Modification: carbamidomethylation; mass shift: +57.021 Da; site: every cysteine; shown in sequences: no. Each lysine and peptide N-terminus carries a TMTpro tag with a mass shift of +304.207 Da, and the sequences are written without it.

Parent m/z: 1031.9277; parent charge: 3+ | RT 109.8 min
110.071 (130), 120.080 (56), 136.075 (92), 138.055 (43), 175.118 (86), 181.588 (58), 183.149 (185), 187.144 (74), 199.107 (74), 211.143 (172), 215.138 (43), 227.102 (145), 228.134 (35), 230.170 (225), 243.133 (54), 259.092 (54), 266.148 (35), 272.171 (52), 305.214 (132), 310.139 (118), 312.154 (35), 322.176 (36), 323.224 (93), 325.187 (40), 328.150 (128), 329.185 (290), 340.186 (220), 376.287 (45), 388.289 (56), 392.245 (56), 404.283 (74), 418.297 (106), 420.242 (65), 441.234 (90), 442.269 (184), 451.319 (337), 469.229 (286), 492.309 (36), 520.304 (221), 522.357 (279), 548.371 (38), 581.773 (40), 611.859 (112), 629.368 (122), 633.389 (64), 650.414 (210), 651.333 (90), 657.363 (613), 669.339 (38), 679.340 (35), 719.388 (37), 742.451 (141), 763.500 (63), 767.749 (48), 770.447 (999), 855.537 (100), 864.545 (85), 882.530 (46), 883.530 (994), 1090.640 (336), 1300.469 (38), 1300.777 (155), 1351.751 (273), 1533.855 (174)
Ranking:
1) SQHIIPLEEVTLEPLPETLQAK, probability 0.99
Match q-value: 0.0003; Protein: Pleckstrin homology domain-containing family F member 1 (Plekhf1, Q3TB82); Organism: Mus musculus; Stretches of unproven order: P6-E8, V10-E13, P14-L15, P16-E17
Explained peaks:
110.071 130 H immonium
120.080 56 unknown
136.075 92 unknown
138.055 43 unknown
175.118 86 unknown
181.588 58 unknown
183.149 185 int IP-CO
187.144 74 int TL-CO
199.107 74 int EP-CO
211.143 172 int IP
215.138 43 int TL
227.102 145 int EP
228.134 35 unknown
230.170 225 unknown
243.133 54 int LE
259.092 54 int EE
266.148 35 unknown
272.171 52 unknown
305.214 132 intact tag
310.139 118 int PET-H2O
312.154 35 unknown
322.176 36 int PLE-H2O
323.224 93 unknown
325.187 40 unknown
328.150 128 int PET
329.185 290 b3^2
340.186 220 int PLE
376.287 45 unknown
388.289 56 unknown
392.245 56 b1
404.283 74 unknown
418.297 106 unknown
420.242 65 unknown
441.234 90 int TLEP
442.269 184 b5^2
451.319 337 y1
469.229 286 int PLEE
492.309 36 a2
520.304 221 b2
522.357 279 y2
548.371 38 unknown
581.773 40 unknown
611.859 112 b8^2
629.368 122 a3
633.389 64 y3-NH3
650.414 210 y3
651.333 90 unknown
657.363 613 b3
669.339 38 int PLEEVT
679.340 35 unknown
719.388 37 unknown
742.451 141 a4
763.500 63 y4
767.749 48 unknown
770.447 999 b4
855.537 100 a5
864.545 85 y5
882.530 46 unknown
883.530 994 b5
1090.640 336 y7
1300.469 38 unknown
1300.777 155 y9
1351.751 273 b9
1533.855 174 b11-H2O

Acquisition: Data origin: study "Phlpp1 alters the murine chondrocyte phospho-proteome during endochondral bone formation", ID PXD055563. Sampled organism(s): Mus musculus. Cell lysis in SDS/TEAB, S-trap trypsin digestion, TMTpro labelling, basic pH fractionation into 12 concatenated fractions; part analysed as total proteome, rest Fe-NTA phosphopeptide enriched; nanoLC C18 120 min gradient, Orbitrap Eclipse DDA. Experimental condition: material: chondrocytes; extract: total protein (unenriched); fraction: 02. Proteins were cut into peptides with trypsin.